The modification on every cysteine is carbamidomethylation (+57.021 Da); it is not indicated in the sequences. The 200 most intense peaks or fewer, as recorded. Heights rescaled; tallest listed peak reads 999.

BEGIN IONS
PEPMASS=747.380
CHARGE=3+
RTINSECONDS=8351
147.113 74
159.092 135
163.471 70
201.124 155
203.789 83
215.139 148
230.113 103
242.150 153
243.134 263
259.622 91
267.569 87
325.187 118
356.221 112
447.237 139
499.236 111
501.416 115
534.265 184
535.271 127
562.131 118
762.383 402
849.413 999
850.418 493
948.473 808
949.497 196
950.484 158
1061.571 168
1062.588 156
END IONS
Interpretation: LELTQFGENFLVSDLSGGWK
Reliability: 90%
Calculated mass: 2239.1161 Da
Intensity explained: 75%
Source protein: ABC transporter ATP-binding protein (B9G79_13625, A0A1Z3NAS3)
Precursor neutral mass: 2239.118 Da
Stretches of unproven order: L1-E2, T4-F10, D14-L15, G17-W19
Fragment matches:
y1: 147.113
imm W: 159.092
int(LS): 201.124
a2: 215.139
int(TQ): 230.113
b2: 243.134
b3: 356.221
y4: 447.237
y5: 534.265
y5 isotope: 535.271
y7: 762.383
y8: 849.413
y8 isotope: 850.418
y9: 948.473
y10: 1061.571

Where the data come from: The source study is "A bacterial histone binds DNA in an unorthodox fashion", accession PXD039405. Experimental condition: organism: Bdellovibrio bacteriovorus; material: cells; extract: whole cell extract; method: Q Exactive, HCD, 120 min gradient. Cleavage enzyme: trypsin. Fragmentation method: HCD.